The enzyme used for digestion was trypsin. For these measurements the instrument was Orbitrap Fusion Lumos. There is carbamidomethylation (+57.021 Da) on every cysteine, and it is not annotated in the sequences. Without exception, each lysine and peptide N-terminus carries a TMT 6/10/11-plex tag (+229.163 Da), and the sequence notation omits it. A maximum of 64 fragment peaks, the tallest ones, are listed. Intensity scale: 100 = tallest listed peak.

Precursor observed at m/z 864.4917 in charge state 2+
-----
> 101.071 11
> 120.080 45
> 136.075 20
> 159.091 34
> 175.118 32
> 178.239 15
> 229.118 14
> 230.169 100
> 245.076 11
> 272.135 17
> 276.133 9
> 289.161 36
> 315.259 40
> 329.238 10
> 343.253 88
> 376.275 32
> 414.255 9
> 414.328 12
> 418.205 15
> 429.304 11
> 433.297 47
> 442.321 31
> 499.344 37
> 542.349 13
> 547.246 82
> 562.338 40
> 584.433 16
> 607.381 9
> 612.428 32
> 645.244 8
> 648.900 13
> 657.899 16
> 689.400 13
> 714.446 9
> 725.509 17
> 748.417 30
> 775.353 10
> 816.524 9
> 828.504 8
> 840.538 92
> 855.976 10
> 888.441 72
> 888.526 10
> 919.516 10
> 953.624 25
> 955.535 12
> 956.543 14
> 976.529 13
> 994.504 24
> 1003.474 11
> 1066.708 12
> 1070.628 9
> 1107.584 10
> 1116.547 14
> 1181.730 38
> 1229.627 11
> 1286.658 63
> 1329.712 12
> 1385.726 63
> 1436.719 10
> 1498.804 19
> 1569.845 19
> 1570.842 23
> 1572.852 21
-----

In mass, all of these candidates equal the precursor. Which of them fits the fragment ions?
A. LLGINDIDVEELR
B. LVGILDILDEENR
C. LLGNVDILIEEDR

B

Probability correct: 0.99
Labelled peaks: {"y1": 175.118, "internal LD": 229.118, "tag ion": 230.169, "internal DE": 245.076, "y2-NH3": 272.135, "y2": 289.161, "a1": 315.259, "b1": 343.253, "a2": 414.328, "y3": 418.205, "b2": 442.321, "b3": 499.344, "y4": 547.246, "a4": 584.433, "b4": 612.428, "y5-NH3": 645.244, "b5": 725.509, "y6": 775.353, "b6": 840.538, "prec-NH3^2": 855.976, "y7": 888.441, "b7": 953.624, "y8": 1003.474, "b8": 1066.708, "y9": 1116.547, "b9": 1181.730, "y10": 1229.627, "y11": 1286.658, "y12": 1385.726}